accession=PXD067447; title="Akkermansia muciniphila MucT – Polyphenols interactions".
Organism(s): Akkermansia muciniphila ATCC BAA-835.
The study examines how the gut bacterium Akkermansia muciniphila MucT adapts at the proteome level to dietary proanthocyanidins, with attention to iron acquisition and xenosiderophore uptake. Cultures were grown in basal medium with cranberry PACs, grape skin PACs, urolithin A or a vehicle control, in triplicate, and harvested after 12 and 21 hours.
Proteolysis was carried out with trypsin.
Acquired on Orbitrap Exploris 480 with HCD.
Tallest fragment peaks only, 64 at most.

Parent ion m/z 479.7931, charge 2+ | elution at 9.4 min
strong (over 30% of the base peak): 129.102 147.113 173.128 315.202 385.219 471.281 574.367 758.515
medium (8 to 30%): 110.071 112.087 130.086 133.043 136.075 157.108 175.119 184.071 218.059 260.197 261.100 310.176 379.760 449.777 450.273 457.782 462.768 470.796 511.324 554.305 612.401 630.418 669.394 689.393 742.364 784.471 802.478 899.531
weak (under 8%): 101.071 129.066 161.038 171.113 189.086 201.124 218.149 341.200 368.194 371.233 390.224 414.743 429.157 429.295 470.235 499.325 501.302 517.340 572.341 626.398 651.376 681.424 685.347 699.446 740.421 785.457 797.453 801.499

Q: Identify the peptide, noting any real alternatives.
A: RLDLKTGR, very strong, 99%

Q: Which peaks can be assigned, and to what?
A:
471.281: p-17^2
574.367: y5
385.219: b3
802.478: y7
175.119: y1
689.393: y6
784.471: b7
157.108: y1-18
112.087: imm. R-17
626.398: b5
785.457: y7-17
368.194: b3-17
Another precursor seems to contribute: GCGAGTPVPAK [z=2] - y1 147.113, b2 161.038, b3 218.059, y2 218.149, y3 315.202, y5 511.324, y7 669.394, y9 797.453